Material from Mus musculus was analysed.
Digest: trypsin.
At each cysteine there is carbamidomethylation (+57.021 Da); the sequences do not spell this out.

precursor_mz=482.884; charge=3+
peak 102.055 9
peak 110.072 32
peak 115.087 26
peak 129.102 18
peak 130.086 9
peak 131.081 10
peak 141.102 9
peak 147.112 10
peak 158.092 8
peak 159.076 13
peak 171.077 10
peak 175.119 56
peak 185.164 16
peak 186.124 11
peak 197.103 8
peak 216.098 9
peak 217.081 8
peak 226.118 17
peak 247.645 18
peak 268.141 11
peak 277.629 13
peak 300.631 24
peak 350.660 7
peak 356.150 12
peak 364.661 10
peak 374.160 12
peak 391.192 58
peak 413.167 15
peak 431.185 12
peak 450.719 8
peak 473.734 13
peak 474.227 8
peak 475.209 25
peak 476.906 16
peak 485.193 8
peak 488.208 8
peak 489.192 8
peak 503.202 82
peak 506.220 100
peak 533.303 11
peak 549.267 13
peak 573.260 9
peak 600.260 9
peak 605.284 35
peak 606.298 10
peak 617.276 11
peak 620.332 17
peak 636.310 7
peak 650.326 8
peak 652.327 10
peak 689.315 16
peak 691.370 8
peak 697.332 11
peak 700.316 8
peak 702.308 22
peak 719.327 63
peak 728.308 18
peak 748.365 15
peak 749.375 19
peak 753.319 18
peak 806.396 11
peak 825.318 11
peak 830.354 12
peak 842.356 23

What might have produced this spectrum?
GRCEPQNVDSER
Certainty: 0.99

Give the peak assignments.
{"y4": 506.220, "b4": 503.202, "y6": 719.327, "y3": 391.192, "y1": 175.119, "y5": 605.284, "a4": 475.209, "b5(2+)": 300.631, "b7": 842.356, "y6-NH3": 702.308, "b6": 728.308, "internal PQ": 226.118, "b7-NH3(2+)": 413.167, "y7-NH3": 830.354, "b3": 374.160, "b3-H2O": 356.150, "b6(2+)": 364.661, "b5": 600.260, "Imm-E": 102.055, "y1-NH3": 158.092, "a6": 700.316, "b4-H2O": 485.193, "y4-H2O": 488.208, "internal SE": 217.081, "b2-NH3": 197.103, "y4-NH3": 489.192}